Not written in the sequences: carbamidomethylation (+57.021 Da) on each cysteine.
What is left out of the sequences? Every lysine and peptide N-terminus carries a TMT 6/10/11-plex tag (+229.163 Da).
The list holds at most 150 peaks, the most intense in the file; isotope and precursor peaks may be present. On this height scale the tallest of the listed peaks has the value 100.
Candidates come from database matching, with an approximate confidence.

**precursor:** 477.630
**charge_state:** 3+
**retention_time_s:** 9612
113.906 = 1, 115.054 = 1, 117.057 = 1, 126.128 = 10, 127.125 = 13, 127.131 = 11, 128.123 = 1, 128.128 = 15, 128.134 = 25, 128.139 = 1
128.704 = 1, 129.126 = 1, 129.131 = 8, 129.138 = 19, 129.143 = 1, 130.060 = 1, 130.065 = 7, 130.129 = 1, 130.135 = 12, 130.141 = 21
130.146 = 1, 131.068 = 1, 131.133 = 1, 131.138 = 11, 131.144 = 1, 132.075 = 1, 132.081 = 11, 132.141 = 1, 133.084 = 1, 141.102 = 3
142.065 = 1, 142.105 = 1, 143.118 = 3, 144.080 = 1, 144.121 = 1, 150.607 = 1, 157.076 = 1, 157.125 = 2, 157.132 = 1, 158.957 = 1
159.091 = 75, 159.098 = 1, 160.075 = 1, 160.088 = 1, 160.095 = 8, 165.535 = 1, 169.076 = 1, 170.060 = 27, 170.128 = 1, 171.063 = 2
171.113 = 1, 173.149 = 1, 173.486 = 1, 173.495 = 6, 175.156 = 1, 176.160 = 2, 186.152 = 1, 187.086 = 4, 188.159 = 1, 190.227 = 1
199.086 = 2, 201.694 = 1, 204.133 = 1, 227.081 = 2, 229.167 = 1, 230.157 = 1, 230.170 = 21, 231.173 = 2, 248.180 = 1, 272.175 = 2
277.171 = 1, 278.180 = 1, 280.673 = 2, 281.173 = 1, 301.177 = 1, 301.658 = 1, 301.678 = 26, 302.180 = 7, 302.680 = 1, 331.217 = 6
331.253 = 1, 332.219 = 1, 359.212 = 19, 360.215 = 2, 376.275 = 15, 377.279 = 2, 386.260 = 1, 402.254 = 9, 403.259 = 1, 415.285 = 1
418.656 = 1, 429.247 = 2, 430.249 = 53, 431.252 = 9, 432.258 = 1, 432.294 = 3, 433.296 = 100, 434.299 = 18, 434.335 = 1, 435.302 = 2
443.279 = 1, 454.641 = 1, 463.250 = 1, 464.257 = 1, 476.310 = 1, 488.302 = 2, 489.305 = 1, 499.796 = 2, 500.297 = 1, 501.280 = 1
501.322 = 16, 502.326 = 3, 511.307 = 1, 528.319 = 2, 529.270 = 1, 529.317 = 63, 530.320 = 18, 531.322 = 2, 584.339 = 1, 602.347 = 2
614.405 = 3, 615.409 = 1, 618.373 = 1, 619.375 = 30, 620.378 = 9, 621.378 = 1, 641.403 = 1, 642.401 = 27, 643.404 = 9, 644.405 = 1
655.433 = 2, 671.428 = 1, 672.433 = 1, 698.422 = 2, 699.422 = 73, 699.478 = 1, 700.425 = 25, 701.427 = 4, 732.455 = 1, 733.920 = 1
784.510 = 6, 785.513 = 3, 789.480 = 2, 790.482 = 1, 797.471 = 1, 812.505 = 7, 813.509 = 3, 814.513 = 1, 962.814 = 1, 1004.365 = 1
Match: EAVLGLWGK (99%)
Explained intensity: 86%; Cleavages seen: 8 of 8; Order not shown by the fragments: none
Peak annotations: 433.296 = y2 | 159.091 = W immonium | 699.422 = b5 | 529.317 = b3 | 430.249 = b2 | 619.375 = y3 | 642.401 = b4 | 301.678 = y3-NH3^2 | 700.425 = b5 M+1 | 128.134 = reporter | 230.170 = cleaved tag | 130.141 = reporter | 129.138 = reporter | 359.212 = b1 | 530.320 = b3 M+1 | 434.299 = y2 M+1 | 501.322 = y7^2 | 376.275 = y1 | 128.128 = reporter | 127.125 = reporter | 130.135 = reporter | 127.131 = reporter | 131.138 = reporter | 126.128 = reporter | 402.254 = a2 | 431.252 = b2 M+1 | 643.404 = b4 M+1 | 620.378 = y3 M+1 | 129.131 = reporter | 302.180 = y3-NH3^2 M+1 | 812.505 = b6 | 784.510 = a6 | 331.217 = a1 | 701.427 = b5 M+2 | 614.405 = a4 | 143.118 = internal AV-CO | 813.509 = b6 M+1 | 785.513 = a6 M+1 | 360.215 = b1 M+1 | 377.279 = y1 M+1 | 435.302 = y2 M+2 | 789.480 = y5 | 531.322 = b3 M+2 | 602.347 = y3-NH3 | 231.173 = cleaved tag M+1 | 671.428 = a5 | 415.285 = y2-H2O | 403.259 = a2 M+1 | 621.378 = y3 M+2 | 302.680 = y3-NH3^2 M+2 | 644.405 = b4 M+2 | 814.513 = b6 M+2 | 615.409 = a4 M+1 | 130.129 = reporter | 790.482 = y5 M+1 | 432.258 = b2 M+2 | 131.133 = reporter | 732.455 = y4 | 171.113 = internal AV | 128.123 = reporter | 511.307 = b3-H2O | 672.433 = a5 M+1 | 129.143 = reporter | 129.126 = reporter | 332.219 = a1 M+1 | 128.139 = reporter | 131.144 = reporter | 144.121 = internal AV-CO M+1 | 130.146 = reporter

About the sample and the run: Species: Sus scrofa domesticus. The sample: strain: Large White; material: myocardial tissue. The enzyme used for digestion was trypsin. Data were collected with HCD fragmentation on Orbitrap Fusion.